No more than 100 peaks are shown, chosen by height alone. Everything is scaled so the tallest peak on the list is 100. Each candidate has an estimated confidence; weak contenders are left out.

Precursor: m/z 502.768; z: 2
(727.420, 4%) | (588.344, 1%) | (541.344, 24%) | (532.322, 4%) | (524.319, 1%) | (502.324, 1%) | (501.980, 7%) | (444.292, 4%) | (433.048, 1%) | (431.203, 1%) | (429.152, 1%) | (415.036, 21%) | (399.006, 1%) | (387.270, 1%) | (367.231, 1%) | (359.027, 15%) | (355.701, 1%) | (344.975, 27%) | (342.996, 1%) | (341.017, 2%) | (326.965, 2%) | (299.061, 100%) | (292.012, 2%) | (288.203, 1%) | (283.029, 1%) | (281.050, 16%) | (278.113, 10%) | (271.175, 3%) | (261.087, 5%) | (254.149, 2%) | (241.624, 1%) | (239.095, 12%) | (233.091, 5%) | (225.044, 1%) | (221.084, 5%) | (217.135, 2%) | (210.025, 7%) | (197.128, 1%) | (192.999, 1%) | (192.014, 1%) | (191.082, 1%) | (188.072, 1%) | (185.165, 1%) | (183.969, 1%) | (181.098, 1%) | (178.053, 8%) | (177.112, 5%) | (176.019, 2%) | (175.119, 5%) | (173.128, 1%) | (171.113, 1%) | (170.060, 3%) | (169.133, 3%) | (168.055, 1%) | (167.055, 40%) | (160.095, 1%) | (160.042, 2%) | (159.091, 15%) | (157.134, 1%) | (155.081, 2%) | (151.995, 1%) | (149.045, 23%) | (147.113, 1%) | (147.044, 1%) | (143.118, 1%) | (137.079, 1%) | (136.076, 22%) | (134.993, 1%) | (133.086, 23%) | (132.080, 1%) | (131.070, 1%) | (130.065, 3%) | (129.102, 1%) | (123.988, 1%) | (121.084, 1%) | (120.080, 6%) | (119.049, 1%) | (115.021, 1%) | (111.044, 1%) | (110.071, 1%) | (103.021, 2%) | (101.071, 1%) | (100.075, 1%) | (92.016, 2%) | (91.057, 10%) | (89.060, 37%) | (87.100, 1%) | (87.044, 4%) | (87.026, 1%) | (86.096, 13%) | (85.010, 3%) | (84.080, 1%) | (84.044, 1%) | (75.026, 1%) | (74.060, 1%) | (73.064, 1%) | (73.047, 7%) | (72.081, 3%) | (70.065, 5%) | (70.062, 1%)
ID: YNWPGVIR
Confidence in the match: 95%
Runners-up: n/a
Modifications: none
Chemical formula: C48H69N13O11
Calculated monoisotopic mass: 1003.5240 Da
Taxon: Mus musculus
Fragment matches: 541.344 y5; 136.076 Y immonium; 159.091 W immonium; 86.096 L/I immonium; 278.113 b2; 175.119 y1; 70.065 P immonium; 261.087 b2-NH3; 727.420 y6; 444.292 y4; 271.175 y5 2+; 72.081 V immonium; 254.149 int PGV; 367.231 int PGVI; 524.319 y5-NH3; 387.270 y3; 160.095 W immonium isotope; 137.079 Y immonium isotope; 355.701 y6-NH3 2+; 288.203 y2; 87.100 L/I immonium isotope

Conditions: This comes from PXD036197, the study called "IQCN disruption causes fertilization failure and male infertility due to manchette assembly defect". This sample is of Mus musculus origin. The study examines how loss of the IQ-motif protein IQCN causes sperm head defects and fertilization failure. Calmodulin was immunoprecipitated from testes of wild-type and Iqcn knockout mice (two per group) and co-precipitated proteins were quantified label-free by LC-MS to find calmodulin-binding proteins altered by IQCN loss. Conditions of this sample: strain: C57BL/6J; material: testis; time: 8 weeks of age; extract: calmodulin immunoprecipitation eluate. Digestion protease: trypsin. Spectrometer: Q Exactive HF. The software merged each recognised isotope cluster into one peak at charge 1.